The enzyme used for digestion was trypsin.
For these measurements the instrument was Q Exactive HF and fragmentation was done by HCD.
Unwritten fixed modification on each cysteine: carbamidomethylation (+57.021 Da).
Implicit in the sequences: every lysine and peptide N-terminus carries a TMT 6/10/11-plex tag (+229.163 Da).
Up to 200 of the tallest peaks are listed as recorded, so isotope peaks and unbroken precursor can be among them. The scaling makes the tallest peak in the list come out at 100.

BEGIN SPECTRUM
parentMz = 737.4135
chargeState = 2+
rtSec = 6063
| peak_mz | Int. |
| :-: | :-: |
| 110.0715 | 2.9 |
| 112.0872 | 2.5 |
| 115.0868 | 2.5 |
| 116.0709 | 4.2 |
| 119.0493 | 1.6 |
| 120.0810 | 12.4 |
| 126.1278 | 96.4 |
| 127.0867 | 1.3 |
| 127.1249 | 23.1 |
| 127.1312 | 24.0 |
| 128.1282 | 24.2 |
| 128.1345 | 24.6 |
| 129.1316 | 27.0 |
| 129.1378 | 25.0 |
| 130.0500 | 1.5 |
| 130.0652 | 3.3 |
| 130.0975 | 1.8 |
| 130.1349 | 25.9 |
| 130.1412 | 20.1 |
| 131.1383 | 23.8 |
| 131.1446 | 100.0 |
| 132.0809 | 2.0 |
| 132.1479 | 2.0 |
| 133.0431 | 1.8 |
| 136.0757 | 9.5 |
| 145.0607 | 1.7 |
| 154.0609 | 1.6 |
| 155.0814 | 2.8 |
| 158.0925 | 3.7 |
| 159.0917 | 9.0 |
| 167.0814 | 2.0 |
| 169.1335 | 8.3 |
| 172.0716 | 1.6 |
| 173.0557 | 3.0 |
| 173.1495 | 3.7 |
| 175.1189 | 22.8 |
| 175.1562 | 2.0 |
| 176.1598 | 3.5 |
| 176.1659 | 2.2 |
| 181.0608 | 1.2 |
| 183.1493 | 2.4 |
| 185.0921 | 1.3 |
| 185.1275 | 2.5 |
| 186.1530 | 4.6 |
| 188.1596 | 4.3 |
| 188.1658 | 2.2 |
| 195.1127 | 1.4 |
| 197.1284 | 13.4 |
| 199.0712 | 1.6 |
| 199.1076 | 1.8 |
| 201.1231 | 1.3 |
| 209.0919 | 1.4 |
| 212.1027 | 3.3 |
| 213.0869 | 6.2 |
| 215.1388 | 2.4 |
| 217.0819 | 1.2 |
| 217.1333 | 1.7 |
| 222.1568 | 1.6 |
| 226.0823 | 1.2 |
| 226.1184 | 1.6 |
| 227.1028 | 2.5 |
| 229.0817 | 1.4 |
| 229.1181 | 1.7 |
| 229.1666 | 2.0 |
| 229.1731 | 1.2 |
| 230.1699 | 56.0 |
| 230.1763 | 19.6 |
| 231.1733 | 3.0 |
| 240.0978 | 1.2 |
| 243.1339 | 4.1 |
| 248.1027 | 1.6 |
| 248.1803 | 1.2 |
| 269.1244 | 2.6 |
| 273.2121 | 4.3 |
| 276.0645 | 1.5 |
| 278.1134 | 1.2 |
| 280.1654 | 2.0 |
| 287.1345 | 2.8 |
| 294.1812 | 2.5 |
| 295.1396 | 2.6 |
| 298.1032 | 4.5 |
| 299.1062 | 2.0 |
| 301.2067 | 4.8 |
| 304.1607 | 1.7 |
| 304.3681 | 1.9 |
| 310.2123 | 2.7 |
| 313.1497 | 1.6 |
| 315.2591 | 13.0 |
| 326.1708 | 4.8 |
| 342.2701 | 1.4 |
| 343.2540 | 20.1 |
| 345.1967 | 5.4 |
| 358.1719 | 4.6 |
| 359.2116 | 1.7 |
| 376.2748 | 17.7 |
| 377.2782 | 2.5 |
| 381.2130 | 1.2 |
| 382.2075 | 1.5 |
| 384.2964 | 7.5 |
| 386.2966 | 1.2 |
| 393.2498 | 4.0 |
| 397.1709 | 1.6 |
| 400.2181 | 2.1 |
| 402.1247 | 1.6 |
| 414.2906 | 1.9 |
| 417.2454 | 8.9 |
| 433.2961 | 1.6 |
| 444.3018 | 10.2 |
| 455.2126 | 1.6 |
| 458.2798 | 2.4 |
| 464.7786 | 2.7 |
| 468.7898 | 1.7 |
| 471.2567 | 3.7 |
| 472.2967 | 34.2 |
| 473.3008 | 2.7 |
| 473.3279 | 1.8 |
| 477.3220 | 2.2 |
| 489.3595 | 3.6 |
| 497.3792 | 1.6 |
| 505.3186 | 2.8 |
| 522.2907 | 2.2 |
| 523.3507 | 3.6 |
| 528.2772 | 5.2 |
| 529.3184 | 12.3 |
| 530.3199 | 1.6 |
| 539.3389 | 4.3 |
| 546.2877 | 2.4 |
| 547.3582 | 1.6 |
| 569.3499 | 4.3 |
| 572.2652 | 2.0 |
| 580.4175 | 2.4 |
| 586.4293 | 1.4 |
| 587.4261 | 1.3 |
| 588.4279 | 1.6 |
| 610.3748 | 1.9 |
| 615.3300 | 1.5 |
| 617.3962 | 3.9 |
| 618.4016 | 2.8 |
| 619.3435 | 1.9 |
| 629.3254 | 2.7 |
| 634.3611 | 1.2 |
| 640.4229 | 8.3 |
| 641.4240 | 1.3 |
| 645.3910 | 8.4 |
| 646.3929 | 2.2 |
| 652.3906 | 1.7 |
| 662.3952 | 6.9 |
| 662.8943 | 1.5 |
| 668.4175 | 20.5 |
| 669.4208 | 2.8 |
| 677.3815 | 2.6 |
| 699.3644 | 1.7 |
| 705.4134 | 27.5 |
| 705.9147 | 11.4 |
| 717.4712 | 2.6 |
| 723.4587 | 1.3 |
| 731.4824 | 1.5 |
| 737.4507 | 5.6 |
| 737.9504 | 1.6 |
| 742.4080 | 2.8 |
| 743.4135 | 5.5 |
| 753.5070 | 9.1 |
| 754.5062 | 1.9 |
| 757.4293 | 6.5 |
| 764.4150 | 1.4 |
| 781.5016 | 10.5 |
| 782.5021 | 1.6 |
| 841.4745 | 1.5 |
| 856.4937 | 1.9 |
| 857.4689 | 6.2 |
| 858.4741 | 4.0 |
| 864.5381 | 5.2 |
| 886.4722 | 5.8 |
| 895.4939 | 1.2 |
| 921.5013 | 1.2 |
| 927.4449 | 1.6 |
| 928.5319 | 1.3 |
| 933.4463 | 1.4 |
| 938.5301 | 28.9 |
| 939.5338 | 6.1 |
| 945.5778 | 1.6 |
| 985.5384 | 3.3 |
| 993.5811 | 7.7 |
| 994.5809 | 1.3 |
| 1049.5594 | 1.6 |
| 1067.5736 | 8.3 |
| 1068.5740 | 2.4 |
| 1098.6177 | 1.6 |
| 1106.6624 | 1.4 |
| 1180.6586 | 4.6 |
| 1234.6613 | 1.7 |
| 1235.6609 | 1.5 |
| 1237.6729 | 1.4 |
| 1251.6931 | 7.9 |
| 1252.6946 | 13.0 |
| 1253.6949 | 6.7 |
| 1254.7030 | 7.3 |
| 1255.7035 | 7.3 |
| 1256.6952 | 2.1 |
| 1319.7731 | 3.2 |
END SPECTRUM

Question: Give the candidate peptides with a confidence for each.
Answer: LEPVIM[+15.9949]ELER
Match confidence: 99%

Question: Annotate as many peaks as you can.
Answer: [(112.0872, "Imm-R-NH3"), (126.1278, "tag reporter"), (127.1249, "tag reporter"), (127.1312, "tag reporter"), (128.1282, "tag reporter"), (128.1345, "tag reporter"), (129.1316, "tag reporter"), (129.1378, "tag reporter"), (130.1349, "tag reporter"), (130.1412, "tag reporter"), (131.1383, "tag reporter"), (131.1446, "tag reporter"), (132.1479, "tag reporter iso1"), (158.0925, "y1-NH3"), (175.1189, "y1"), (230.1699, "intact tag"), (231.1733, "intact tag iso1"), (287.1345, "y2-NH3"), (304.1607, "y2"), (310.2123, "PVI internal"), (315.2591, "a1"), (326.1708, "EPV internal"), (343.2540, "b1"), (400.2181, "y3-NH3"), (417.2454, "y3"), (444.3018, "a2"), (472.2967, "b2"), (473.3008, "b2 iso1"), (528.2772, "y4-H2O"), (546.2877, "y4"), (569.3499, "b3"), (629.3254, "y5-CH4SO"), (640.4229, "a4"), (641.4240, "a4 iso1"), (668.4175, "b4"), (669.4208, "b4 iso1"), (705.4134, "precursor-CH4SO 2+"), (705.9147, "precursor-CH4SO 2+ iso1"), (742.4080, "y6-CH4SO"), (753.5070, "a5"), (754.5062, "a5 iso1"), (781.5016, "b5"), (782.5021, "b5 iso1"), (841.4745, "y7-CH4SO"), (864.5381, "b6-CH4SO"), (928.5319, "b6"), (938.5301, "y8-CH4SO"), (939.5338, "y8-CH4SO iso1"), (993.5811, "b7-CH4SO"), (994.5809, "b7-CH4SO iso1"), (1067.5736, "y9-CH4SO"), (1068.5740, "y9-CH4SO iso1"), (1106.6624, "b8-CH4SO")]

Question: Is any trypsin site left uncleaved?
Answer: Zero missed sites.

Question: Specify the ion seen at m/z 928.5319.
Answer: The signal at m/z 928.5319 is annotated b6: the first 6 residues (LEPVIM), charge 1+.

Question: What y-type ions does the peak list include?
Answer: y1, y2, y3 and y4.